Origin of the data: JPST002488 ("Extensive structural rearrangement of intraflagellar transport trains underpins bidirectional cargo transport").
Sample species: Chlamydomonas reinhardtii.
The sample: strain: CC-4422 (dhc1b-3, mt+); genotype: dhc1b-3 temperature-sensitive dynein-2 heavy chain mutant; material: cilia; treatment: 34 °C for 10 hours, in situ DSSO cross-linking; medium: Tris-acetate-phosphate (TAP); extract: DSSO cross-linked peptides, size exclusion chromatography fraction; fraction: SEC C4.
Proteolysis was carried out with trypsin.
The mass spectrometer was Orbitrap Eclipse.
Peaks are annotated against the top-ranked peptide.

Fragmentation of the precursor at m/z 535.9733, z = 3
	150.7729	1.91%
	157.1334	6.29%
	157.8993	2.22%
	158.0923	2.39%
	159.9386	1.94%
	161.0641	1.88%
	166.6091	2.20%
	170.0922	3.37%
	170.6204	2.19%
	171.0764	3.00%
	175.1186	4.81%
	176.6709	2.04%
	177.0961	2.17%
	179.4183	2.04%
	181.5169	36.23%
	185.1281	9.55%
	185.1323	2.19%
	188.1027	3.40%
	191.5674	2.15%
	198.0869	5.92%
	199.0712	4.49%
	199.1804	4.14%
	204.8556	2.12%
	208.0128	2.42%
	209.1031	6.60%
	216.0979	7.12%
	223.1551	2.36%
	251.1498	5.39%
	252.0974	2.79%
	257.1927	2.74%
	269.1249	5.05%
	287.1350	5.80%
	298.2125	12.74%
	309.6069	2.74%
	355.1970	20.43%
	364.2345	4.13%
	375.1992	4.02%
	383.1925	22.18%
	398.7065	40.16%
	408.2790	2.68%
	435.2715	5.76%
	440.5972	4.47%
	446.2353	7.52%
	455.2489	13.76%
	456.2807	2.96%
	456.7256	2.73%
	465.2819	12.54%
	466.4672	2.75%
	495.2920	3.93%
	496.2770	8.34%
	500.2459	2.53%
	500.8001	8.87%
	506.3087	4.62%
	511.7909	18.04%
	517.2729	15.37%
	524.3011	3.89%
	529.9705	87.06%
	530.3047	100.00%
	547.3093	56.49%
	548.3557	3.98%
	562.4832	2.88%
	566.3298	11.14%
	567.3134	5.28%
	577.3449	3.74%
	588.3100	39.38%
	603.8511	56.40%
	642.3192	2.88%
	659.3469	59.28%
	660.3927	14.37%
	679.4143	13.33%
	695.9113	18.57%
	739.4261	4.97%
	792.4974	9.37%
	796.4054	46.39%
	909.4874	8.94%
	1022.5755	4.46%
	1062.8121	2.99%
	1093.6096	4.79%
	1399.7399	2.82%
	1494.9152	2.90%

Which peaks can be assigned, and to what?
ion	m/z
y1	175.1186
y3	375.1992
y3++	188.1027
y4	446.2353
y5	517.2729
y6	588.3100
y7	659.3469
y8	796.4054
y8++	398.7065
y9	909.4874
y9++	455.2489
y10	1022.5755
y10++	511.7909
y11	1093.6096
y11++	547.3093
y12++	603.8511
y13++	660.3927
y13+++	440.5972
y14++	695.9113
y15++	739.4261
b2	216.0979
b3	287.1350
y1-NH3	158.0923
y5-NH3	500.2459
y7-NH3	642.3192
b2-H2O	198.0869
b2-NH3	199.0712
b3-H2O	269.1249
b4-NH3	383.1925
b5-H2O	495.2920
b5-NH3	496.2770
b6-H2O	566.3298
b6-NH3	567.3134
b7-H2O	679.4143
b8-H2O	792.4974
b9-H2O++	465.2819
b10-H2O++	500.8001
precursor-H2O+++	529.9705
internal AL-CO	157.1334
internal AL	185.1281
internal HA	209.1031
internal LH-CO	223.1551
internal LH	251.1498
internal ALL	298.2125
internal LLH	364.2345
internal ALLH	435.2715
precursor-H2O+++ 13C	530.3047

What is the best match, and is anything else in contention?
1. QSALLALLHAAAAAER 0.99